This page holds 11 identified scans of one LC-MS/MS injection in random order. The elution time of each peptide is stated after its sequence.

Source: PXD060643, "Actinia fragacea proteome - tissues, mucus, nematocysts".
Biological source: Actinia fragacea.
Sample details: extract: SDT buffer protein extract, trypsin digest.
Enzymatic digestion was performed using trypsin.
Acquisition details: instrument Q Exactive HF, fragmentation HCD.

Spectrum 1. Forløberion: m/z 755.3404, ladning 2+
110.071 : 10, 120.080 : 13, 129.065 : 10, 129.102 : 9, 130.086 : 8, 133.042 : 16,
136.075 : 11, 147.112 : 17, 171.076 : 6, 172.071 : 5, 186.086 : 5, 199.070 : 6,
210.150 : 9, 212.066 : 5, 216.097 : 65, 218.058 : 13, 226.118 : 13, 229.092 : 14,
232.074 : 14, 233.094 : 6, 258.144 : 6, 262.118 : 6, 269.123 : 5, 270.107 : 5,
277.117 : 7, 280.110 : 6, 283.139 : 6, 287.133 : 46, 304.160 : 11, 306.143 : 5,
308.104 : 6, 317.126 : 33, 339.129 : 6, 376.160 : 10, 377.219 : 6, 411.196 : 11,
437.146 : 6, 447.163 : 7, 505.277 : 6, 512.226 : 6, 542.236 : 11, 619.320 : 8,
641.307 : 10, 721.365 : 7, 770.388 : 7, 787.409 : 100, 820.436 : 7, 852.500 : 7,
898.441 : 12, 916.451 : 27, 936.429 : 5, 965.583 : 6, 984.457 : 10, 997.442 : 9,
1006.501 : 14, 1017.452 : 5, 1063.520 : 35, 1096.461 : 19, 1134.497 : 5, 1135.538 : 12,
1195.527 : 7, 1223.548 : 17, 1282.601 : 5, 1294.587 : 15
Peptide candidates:
* TNAC(cam)FEPANQMVK: 99%
Marked peaks: F immonium 120.08, y1-H2O 129.10, y1-NH3 130.09, C(cam) immonium 133.04, y1 147.11, internal NA 186.09, b2-NH3 199.07, b2 216.10, internal AC(cam) 232.07, b3-H2O 269.12, b3-NH3 270.11, internal FE 277.12, internal C(cam)F-CO 280.11, internal PAN 283.14, b3 287.13, internal C(cam)F 308.10, y3 377.22, internal PANQ 411.20, internal C(cam)FE 437.15, b4 447.16, y4 505.28, internal PANQM 542.24, y5 619.32, internal PANQMV 641.31, y7-NH3 770.39, y7 787.41, y8-H2O 898.44, y8 916.45, y9 1063.52, y10 1223.55, y11 1294.59
Elution time: 32.4 minutes

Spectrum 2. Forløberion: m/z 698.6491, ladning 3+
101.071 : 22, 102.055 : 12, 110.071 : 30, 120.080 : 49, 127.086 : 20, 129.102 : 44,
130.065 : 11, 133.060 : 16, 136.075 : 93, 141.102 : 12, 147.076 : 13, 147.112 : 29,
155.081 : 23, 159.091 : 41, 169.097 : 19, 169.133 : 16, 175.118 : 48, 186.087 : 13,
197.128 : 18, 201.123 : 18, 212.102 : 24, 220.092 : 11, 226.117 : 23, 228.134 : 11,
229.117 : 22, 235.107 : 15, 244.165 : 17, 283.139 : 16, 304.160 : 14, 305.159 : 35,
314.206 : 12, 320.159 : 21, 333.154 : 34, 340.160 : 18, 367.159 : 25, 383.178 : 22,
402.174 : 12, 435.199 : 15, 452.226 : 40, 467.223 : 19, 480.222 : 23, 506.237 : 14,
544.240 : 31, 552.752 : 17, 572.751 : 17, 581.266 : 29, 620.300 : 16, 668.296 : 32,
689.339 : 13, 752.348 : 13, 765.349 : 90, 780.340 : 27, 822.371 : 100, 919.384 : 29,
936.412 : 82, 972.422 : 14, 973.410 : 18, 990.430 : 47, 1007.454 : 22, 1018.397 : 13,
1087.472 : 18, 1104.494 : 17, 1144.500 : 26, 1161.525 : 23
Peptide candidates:
* VGYWGQNGAGPANGPSNYER: 99%
Marked peaks: Q immonium 101.07, E immonium 102.06, internal GP-CO 127.09, a2 129.10, Y immonium 136.08, internal PA-CO 141.10, internal GP 155.08, W immonium 159.09, internal PA 169.10, y1 175.12, internal GQ 186.09, internal AGP 226.12, internal PAN 283.14, y2 304.16, b3 320.16, internal GPAN 340.16, y6++ 383.18, y3 467.22, b4 506.24, y10-NH3++ 544.24, y10++ 552.75, y11-NH3++ 572.75, y4 581.27, y5 668.30, y6 765.35, y7 822.37, y8-NH3 919.38, y8 936.41, b10-H2O 972.42, b10-NH3 973.41, b10 990.43, y9 1007.45, y10-NH3 1087.47, y10 1104.49, y11-NH3 1144.50, y11 1161.53
Elution time: 39.3 minutes

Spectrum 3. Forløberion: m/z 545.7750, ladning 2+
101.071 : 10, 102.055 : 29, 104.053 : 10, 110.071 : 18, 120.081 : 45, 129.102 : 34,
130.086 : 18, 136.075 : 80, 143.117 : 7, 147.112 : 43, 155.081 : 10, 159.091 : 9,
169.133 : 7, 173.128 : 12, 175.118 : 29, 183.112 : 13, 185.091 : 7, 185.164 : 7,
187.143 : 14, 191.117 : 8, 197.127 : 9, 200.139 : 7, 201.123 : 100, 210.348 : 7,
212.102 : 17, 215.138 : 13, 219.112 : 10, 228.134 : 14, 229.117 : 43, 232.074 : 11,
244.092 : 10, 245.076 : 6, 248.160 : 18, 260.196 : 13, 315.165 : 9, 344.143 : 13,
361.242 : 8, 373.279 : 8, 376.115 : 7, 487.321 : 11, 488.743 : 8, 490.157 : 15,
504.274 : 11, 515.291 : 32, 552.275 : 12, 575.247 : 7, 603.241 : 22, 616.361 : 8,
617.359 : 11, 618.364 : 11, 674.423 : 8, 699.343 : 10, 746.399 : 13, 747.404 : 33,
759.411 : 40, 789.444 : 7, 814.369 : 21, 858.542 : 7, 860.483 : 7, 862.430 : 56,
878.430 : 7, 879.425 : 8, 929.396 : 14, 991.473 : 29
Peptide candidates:
* VEDMENLIK: 99%
Marked peaks: E immonium 102.06, M immonium 104.05, y1-H2O 129.10, y1-NH3 130.09, y1 147.11, a2 201.12, b2 229.12, y2 260.20, b3 344.14, y3 373.28, internal EDM 376.12, y4 487.32, internal DMEN 490.16, y5 616.36, y6 747.40, y7 862.43, y8 991.47
Elution time: 40.4 minutes

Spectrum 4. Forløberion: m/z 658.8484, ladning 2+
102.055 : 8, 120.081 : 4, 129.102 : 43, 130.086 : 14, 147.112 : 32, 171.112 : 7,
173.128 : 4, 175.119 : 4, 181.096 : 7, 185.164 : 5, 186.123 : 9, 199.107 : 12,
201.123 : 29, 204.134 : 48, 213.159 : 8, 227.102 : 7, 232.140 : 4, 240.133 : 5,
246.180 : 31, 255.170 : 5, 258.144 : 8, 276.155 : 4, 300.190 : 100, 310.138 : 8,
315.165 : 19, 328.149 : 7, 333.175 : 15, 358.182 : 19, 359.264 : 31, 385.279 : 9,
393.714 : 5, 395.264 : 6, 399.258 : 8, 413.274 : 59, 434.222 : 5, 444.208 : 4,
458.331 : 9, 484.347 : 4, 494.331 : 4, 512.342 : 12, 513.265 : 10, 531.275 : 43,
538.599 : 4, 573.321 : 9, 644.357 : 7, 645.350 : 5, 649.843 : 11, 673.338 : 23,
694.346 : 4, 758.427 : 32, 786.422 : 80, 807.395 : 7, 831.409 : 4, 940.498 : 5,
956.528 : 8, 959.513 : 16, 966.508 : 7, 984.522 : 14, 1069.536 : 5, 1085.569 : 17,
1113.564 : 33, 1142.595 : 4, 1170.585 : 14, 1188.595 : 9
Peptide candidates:
* SNRPAFLPTEGK: 99%
Marked peaks: E immonium 102.06, F immonium 120.08, y1-H2O 129.10, y1-NH3 130.09, y1 147.11, internal PT-CO 171.11, internal PT-H2O 181.10, y2-H2O 186.12, internal PT 199.11, y2 204.13, internal PTE-H2O 310.14, y3-H2O 315.17, internal PTE 328.15, y3 333.18, b3 358.18, b7++ 393.71, y4 434.22, y5-H2O 513.27, y5 531.28, y6 644.36, precursor-H2O++ 649.84, b6 673.34, a7 758.43, b7 786.42, a9 956.53, y9 959.51, b9-H2O 966.51, b9 984.52, a10 1085.57, b10 1113.56, a11 1142.60, b11 1170.59
Elution time: 24.0 minutes

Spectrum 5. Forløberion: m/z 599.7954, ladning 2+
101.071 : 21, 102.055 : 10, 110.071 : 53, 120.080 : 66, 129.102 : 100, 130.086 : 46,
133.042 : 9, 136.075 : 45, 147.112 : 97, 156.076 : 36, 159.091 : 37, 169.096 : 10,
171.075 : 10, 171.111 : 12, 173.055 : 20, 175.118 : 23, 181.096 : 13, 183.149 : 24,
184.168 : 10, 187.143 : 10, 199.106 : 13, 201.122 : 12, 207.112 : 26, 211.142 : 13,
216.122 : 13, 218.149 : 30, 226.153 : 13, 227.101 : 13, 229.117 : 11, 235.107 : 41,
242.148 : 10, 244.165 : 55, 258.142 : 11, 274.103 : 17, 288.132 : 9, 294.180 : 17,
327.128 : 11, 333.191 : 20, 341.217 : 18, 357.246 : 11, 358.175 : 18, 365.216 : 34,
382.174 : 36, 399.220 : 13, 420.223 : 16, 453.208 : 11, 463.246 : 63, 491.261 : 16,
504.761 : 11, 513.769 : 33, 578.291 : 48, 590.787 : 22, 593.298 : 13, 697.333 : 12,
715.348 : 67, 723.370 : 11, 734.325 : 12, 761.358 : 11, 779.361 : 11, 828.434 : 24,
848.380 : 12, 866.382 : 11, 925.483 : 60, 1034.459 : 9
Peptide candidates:
* GDTPLHSASWK: 99%
Marked peaks: H immonium 110.07, y1-H2O 129.10, y1-NH3 130.09, y1 147.11, W immonium 159.09, internal TP-CO 171.11, b2 173.06, internal TP-H2O 181.10, internal PL-CO 183.15, internal TP 199.11, internal PL 211.14, b3 274.10, y2 333.19, y6++ 358.18, y3 420.22, y8++ 463.25, y4 491.26, y9-H2O++ 504.76, y9++ 513.77, y5 578.29, precursor-H2O++ 590.79, internal PLHSAS 593.30, y6-H2O 697.33, y6 715.35, b8-H2O 761.36, b8 779.36, y7 828.43, b9-H2O 848.38, y8 925.48, b10-H2O 1034.46
Elution time: 20.1 minutes

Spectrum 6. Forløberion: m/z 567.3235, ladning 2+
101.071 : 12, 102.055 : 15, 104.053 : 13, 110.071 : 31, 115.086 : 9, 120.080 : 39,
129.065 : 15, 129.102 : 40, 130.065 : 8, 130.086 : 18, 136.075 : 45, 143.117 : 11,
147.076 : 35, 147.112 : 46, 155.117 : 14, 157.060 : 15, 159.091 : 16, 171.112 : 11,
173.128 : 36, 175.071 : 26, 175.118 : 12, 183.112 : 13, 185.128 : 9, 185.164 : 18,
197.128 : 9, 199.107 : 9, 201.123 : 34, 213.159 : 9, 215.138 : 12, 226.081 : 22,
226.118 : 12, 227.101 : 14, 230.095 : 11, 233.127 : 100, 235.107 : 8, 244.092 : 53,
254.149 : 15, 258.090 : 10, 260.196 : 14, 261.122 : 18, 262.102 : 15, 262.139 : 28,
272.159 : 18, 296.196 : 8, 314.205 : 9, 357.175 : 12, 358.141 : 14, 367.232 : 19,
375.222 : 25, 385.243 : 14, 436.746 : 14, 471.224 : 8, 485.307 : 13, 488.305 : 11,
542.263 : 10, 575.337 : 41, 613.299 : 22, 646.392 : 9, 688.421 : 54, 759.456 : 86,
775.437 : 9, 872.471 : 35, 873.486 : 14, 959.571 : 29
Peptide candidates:
* SSSLALSLIDK: 99%
Marked peaks: y1-H2O 129.10, y1-NH3 130.09, a2 147.08, y1 147.11, b2-H2O 157.06, b2 175.07, b3-H2O 244.09, internal SLA-H2O 254.15, b3 262.10, y2 262.14, internal SLA 272.16, internal LSL-H2O 296.20, internal LSL 314.21, b4-H2O 357.18, y3 375.22, internal SLAL 385.24, y4 488.31, y5 575.34, y6 688.42, y7 759.46, y9 959.57
Elution time: 49.8 minutes

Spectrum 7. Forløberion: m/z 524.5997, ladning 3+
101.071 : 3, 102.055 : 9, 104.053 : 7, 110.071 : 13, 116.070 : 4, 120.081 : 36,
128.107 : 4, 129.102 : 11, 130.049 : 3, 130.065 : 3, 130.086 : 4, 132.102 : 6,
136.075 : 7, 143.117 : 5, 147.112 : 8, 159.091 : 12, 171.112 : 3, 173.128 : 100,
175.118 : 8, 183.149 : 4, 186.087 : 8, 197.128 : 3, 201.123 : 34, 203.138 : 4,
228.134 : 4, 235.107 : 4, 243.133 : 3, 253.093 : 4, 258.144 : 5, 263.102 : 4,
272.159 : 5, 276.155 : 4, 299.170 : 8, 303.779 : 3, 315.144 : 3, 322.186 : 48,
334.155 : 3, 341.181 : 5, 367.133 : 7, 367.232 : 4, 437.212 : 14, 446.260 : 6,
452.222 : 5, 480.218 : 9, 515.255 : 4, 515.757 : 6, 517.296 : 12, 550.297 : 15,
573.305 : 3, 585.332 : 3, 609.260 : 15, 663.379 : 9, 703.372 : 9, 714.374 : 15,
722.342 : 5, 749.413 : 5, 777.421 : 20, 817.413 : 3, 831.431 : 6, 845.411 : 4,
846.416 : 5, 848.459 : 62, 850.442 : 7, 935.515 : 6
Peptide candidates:
* HDNIEIFWAGIEK: 99%
Marked peaks: E immonium 102.06, H immonium 110.07, F immonium 120.08, y1-H2O 129.10, y1-NH3 130.09, y1 147.11, W immonium 159.09, b2 253.09, y2-H2O 258.14, y2 276.16, internal WAG 315.14, b3 367.13, y4 446.26, a4 452.22, b4 480.22, y5 517.30, b5 609.26, y6 703.37, b6 722.34, y7 850.44
Elution time: 58.9 minutes

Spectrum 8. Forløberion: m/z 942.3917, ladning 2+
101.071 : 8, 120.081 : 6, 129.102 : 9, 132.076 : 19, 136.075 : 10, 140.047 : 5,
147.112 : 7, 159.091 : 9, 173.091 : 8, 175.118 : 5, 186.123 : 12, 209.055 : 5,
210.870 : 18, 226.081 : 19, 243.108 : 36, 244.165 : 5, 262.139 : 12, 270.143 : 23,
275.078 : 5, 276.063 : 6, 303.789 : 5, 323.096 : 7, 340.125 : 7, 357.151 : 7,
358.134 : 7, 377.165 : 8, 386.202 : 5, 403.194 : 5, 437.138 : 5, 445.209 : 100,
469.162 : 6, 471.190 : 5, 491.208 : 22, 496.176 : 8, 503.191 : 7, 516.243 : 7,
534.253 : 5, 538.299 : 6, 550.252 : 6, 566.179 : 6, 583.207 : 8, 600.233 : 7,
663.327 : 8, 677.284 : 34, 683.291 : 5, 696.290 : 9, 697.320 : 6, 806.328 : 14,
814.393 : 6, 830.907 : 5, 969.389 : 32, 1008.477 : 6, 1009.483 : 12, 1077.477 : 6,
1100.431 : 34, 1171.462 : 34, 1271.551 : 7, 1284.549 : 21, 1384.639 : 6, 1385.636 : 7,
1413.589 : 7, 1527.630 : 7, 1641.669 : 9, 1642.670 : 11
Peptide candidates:
* NQNNELAMYEWNDDK: 99%
Marked peaks: Q immonium 101.07, y1-H2O 129.10, Y immonium 136.08, y1 147.11, W immonium 159.09, b2-NH3 226.08, b2 243.11, y2 262.14, b3-NH3 340.13, b3 357.15, internal NNE 358.13, y3 377.17, internal ELAM 445.21, b4 471.19, y4 491.21, b5-NH3 583.21, b5 600.23, y5 677.28, b6-NH3 696.29, y6 806.33, y7 969.39, y8 1100.43, y9 1171.46, y10 1284.55, y11 1413.59, y12 1527.63, y13 1641.67, y13 M+1 1642.67
Elution time: 48.1 minutes

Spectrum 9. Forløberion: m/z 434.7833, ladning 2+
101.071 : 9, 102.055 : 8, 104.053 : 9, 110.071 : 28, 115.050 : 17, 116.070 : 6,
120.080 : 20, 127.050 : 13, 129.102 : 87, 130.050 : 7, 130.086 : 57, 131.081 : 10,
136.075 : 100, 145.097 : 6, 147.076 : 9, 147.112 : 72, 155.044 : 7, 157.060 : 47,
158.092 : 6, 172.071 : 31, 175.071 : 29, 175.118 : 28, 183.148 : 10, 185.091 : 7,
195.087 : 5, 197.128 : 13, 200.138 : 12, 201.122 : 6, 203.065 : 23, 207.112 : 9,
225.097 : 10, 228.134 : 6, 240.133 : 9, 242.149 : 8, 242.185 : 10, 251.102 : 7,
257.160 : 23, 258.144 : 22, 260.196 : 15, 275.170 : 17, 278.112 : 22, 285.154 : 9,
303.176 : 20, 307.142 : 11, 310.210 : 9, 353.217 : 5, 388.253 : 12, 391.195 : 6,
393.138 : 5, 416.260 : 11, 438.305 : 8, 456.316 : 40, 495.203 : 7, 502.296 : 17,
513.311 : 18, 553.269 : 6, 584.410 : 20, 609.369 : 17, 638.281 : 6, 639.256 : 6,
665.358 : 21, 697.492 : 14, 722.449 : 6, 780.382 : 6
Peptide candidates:
* GNLKPVIK: 98%
Marked peaks: y1-H2O 129.10, y1-NH3 130.09, y1 147.11, b2-NH3 155.04, b2 172.07, y2-H2O 242.19, a3 257.16, y2 260.20, b3 285.15, internal PVI 310.21, b7-NH3++ 353.22, y4-H2O 438.31, y4 456.32, y5 584.41, b6 609.37, y6 697.49, b7 722.45
Elution time: 13.1 minutes

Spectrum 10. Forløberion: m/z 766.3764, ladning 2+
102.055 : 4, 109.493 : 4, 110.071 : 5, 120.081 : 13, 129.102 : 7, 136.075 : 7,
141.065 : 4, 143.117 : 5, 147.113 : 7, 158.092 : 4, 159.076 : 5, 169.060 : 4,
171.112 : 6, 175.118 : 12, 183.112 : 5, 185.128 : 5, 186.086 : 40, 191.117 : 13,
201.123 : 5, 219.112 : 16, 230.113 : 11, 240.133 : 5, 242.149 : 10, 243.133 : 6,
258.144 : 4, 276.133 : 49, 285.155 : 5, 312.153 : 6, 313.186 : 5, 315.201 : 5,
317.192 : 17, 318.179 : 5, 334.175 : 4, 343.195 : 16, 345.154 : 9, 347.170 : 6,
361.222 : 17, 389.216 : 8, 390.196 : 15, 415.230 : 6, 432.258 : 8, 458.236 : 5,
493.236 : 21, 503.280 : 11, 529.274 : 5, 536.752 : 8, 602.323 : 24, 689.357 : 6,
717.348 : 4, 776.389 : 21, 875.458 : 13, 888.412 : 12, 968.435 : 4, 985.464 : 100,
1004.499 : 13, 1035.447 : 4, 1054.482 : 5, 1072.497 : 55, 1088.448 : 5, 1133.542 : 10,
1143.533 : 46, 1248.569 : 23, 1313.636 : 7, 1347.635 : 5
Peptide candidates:
* AFGLASPGNN(deam)GLDAAR: 95%
Marked peaks: F immonium 120.08, internal AS-H2O 141.07, internal GL-CO 143.12, y1-NH3 158.09, internal AS 159.08, internal GL 171.11, y1 175.12, internal LA 185.13, a2 191.12, b2 219.11, internal GLA 242.15, b3 276.13, y3 317.19, internal FGL 318.18, a4 361.22, b4 389.22, y10++ 493.24, b6-H2O 529.27, y11++ 536.75, y6 602.32, y7 717.35, y9 888.41, y10-NH3 968.44, y10 985.46, y11-H2O 1054.48, y11 1072.50, y12 1143.53, y14 1313.64
Elution time: 46.1 minutes

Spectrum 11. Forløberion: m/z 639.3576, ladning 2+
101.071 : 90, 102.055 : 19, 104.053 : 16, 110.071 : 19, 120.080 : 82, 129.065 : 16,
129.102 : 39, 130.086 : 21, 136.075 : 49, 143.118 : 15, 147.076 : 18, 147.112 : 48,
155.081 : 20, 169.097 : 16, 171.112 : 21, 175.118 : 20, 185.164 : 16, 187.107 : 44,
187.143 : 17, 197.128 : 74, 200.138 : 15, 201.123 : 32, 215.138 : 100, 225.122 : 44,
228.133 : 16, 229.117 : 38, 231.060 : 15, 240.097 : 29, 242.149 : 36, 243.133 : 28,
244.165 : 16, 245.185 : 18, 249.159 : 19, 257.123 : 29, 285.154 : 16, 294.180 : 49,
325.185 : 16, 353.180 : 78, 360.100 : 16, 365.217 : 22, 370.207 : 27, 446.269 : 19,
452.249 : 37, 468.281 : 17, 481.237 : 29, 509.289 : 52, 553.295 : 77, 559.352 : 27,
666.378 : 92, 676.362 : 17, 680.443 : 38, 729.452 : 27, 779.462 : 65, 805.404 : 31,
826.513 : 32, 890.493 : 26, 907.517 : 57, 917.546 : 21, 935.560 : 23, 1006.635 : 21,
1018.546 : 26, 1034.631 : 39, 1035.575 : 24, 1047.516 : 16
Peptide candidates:
* ELQQLLTSAFK: 99%
Marked peaks: Q immonium 101.07, a1 102.06, F immonium 120.08, y1-H2O 129.10, y1-NH3 130.09, y1 147.11, a2 215.14, b2-H2O 225.12, internal LQ 242.15, b2 243.13, internal QQ 257.12, y2 294.18, b3-H2O 353.18, y3 365.22, internal LQQ 370.21, y4 452.25, b4-H2O 481.24, y9-H2O++ 509.29, y5 553.30, y6 666.38, y7 779.46, y8-NH3 890.49, y8 907.52, y9-NH3 1018.55, y9 1035.58
Elution time: 61.2 minutes